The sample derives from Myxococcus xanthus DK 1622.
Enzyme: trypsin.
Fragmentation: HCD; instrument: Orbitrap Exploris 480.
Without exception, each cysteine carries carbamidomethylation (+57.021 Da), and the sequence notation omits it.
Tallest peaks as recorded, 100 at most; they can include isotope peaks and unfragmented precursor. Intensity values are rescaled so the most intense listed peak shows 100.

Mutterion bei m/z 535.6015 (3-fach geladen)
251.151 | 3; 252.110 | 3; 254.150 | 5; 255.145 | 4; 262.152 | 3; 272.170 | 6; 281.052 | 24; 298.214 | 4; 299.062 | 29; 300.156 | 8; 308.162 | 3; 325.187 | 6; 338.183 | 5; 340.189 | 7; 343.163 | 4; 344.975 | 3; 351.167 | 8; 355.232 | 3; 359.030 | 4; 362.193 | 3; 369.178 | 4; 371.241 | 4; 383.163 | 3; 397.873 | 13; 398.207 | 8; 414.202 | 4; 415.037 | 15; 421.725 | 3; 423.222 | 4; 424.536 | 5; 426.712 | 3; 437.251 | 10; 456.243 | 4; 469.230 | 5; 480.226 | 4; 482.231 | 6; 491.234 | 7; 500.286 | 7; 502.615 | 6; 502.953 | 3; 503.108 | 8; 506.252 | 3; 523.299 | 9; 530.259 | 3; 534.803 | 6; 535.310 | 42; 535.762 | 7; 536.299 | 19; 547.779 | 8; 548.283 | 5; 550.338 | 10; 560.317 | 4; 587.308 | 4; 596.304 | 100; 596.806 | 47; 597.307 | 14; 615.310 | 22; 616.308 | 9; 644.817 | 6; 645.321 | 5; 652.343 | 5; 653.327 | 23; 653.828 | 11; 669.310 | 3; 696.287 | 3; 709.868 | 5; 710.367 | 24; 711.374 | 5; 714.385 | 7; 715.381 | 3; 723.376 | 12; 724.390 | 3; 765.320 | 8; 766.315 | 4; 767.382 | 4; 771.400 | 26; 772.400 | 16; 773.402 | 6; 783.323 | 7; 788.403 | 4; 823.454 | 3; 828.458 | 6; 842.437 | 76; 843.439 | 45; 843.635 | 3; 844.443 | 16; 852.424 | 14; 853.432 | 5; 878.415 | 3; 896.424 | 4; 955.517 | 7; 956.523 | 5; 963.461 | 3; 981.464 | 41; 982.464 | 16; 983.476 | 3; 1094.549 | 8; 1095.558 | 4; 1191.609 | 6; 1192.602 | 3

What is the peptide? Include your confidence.
ADLNPIEEAEGYKR (98%)

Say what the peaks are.
- y10++, 596.304
- y10++ 13C, 596.806
- y8, 981.464
- y11++, 653.327
- y8 13C, 982.464
- y10++ 13C2, 597.307
- y7, 852.424
- y6, 723.376
- y11++ 13C, 653.828
- y4, 523.299
- y9, 1094.549
- y9++, 547.779
- b3, 300.156
- y8++, 491.234
- internal PIE, 340.189
- y11-NH3++, 644.817
- y10, 1191.609
- internal LNP, 325.187
- y8-H2O++, 482.231
- y5, 652.343
- y7 13C, 853.432
- y12++, 709.868
- internal PIEE, 469.230
- y9++ 13C, 548.283
- y11-NH3++ 13C, 645.321
- internal DLN, 343.163
- b4, 414.202
- y13++, 767.382
- y9 13C, 1095.558
- y7++, 426.712
- y4++, 262.152
- y8 13C2, 983.476
- y8-H2O, 963.461
- y6++, 362.193
- internal PIEEAE, 669.310

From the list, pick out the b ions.
b3 and b4.

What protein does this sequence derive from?
Chromosome-partitioning protein ParB (parB, Q1CVJ4), residues 131 to 144.

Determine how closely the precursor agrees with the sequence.
With a calculated m/z of 535.6020, the error comes to -1.0 ppm.